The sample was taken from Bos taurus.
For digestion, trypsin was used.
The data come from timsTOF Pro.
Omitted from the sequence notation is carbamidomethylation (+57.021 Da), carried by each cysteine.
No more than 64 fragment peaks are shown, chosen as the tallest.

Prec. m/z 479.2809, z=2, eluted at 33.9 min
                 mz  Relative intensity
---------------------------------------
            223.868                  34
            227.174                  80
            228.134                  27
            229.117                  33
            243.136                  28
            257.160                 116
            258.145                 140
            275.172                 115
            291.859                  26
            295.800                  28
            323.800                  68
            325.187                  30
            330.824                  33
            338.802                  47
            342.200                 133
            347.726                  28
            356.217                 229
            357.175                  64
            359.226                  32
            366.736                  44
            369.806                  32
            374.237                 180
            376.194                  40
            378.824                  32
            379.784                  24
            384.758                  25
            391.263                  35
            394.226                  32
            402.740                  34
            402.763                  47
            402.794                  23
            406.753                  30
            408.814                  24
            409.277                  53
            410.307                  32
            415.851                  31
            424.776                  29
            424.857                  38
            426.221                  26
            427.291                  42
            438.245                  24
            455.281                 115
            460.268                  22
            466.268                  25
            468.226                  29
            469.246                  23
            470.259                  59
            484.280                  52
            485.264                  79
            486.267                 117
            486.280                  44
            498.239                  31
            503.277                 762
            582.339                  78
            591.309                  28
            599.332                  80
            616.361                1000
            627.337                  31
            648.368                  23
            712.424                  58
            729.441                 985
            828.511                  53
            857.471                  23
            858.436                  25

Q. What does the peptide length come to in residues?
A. A total of 8 residues.

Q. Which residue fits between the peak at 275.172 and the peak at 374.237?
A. Between the peaks lies a gap of 99.065, matching valine (V), for which the residue mass is 99.068.

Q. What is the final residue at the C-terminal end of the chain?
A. K = lysine.

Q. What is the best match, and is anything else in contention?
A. EVLLEVQK
Conf.: near certain, 99%
Not ruled out: none found

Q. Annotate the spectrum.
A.
mz,ion
616.361,y5
729.441,y6
503.277,y4
356.217,y6-18^2+
374.237,y3
258.145,y2-17
342.200,b3
257.160,y2-18
275.172,y2
455.281,b4
227.174,int(LL)
599.332,y5-17
485.264,y4-18
357.175,int(EVQ)
470.259,int(LEVQ)
712.424,y6-17
828.511,y7
427.291,a4
229.117,b2
243.136,y4-18^2+
228.134,int(VQ)